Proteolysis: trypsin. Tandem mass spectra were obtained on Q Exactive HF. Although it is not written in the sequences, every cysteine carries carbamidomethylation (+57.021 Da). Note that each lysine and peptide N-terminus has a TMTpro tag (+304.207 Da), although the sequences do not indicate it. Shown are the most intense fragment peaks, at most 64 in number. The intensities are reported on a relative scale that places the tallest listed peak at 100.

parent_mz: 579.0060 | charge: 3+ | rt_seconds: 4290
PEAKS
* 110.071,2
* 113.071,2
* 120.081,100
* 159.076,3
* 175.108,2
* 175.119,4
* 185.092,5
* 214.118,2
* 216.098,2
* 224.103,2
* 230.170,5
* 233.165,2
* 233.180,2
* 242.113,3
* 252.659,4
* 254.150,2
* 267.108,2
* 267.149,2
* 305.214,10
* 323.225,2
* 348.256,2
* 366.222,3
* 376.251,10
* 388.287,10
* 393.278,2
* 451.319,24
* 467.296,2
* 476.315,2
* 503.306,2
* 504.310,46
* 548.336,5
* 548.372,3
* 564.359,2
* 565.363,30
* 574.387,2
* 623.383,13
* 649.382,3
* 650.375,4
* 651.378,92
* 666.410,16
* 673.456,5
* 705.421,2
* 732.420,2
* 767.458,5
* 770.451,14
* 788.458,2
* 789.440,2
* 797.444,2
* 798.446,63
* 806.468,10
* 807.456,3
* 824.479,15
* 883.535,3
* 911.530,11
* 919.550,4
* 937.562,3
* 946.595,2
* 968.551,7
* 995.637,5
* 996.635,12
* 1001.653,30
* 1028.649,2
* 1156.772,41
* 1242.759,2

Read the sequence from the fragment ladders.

Precursor m/z = 579.0060, charge = 3+, neutral mass = 1733.996 Da.

y ions read from the C-terminal end; the starting point is water plus a proton (19.018):
y1 451.319: +432.301 = K(+304.21)
y2 565.363: +114.044 = N
y3 666.410: +101.047 = T
y4 767.458: +101.048 = T
y5 824.479: +57.021 = G
y6 937.562: +113.083 = L/I
The last y ion falls 797.44 short of MH+, which corresponds to an unread stretch

In the b series, reading runs from the N-terminus and begins at a proton (1.007):
b1 376.251: +375.244 = A with the terminal +304.21
b2 504.310: +128.059 = Q
b3 651.378: +147.068 = F
b4 798.446: +147.068 = F
b5 911.530: +113.084 = L/I
b6 968.551: +57.021 = G

This spectrum was matched to AQFFLGTTNK, which has a computed mass of 1733.996 Da. Caveat: nothing in these steps tells L from I.

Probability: 99%
Assigned peaks: y1+ = 451.32 | y2+ = 565.36 | y3+ = 666.41 | y4+ = 767.46 | y5+ = 824.48 | y6+ = 937.56 | b1+ = 376.25 | b2+ = 504.31 | b3+ = 651.38 | b4+ = 798.45 | b5+ = 911.53 | b6+ = 968.55 | y2-NH3+ = 548.34 | y3-NH3+ = 649.38 | y5-H2O+ = 806.47 | y5-NH3+ = 807.46 | y6-H2O+ = 919.55 | a1+ = 348.26 | a2+ = 476.32 | a3+ = 623.38 | a4+ = 770.45 | a5+ = 883.54 | internal GT = 159.08 | internal TN = 216.10 | immonium F = 120.08 | cleaved tag = 305.21